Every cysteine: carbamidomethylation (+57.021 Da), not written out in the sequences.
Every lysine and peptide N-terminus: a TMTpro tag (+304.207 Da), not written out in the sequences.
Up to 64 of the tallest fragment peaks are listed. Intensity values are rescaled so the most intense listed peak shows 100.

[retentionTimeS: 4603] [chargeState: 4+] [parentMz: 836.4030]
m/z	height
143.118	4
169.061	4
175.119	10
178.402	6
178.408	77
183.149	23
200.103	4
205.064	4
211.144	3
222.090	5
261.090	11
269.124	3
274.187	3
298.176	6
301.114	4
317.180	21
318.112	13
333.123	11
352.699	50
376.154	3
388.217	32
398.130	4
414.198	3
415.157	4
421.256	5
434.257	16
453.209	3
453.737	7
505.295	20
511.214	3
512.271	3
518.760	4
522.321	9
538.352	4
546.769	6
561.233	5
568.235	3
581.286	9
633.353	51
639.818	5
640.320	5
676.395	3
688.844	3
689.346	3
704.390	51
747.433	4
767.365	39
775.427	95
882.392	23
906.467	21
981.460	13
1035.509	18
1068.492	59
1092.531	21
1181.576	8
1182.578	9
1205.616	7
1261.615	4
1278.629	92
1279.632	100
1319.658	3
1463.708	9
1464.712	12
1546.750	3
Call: EAQAAMEGLNGQDLM(+15.99)GQPISVDWCFVR
Chance of being right: 99%
Could also be: -
PTMs: oxidation on M15; Calculated monoisotopic mass: 3341.5804 Da; Precursor mass error: +0.8 ppm; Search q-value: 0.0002; Taxon: Homo sapiens
Annotation: 1279.632 = y10+ isotope, 775.427 = b5+, 1278.629 = y10+, 1068.492 = y8+, 633.353 = b3+, 704.390 = b4+, 767.365 = y5+, 882.392 = y6+, 183.149 = internal-PI-CO, 906.467 = b6+, 1092.531 = b8+, 505.295 = b2+, 1035.509 = b7+, 434.257 = b1+, 981.460 = y7+, 318.112 = internal-MEG, 1464.712 = y12+ isotope, 333.123 = internal-M(+15.99)GQ, 261.090 = internal-ME, 175.119 = y1+, 1463.708 = y12+, 581.286 = y4+, 1182.578 = y9+ isotope, 1181.576 = y9+, 1205.616 = b9+, 298.176 = internal-PIS, 421.256 = y3+, 640.320 = y10++ isotope, 639.818 = y10++, 747.433 = a5+, 301.114 = internal-GQD, 200.103 = internal-AQ, 415.157 = internal-NGQD, 205.064 = internal-M(+15.99)G, 1319.658 = b10+, 676.395 = a4+, 414.198 = internal-EGLN, 376.154 = internal-DLM(+15.99), 274.187 = y2+, 211.144 = internal-PI, 1546.750 = y13-CH4SO+, 512.271 = internal-PISVD

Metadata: The sample was taken from Homo sapiens. Digestion: trypsin. The measurements used Orbitrap Fusion Lumos as the mass spectrometer and HCD for fragmentation.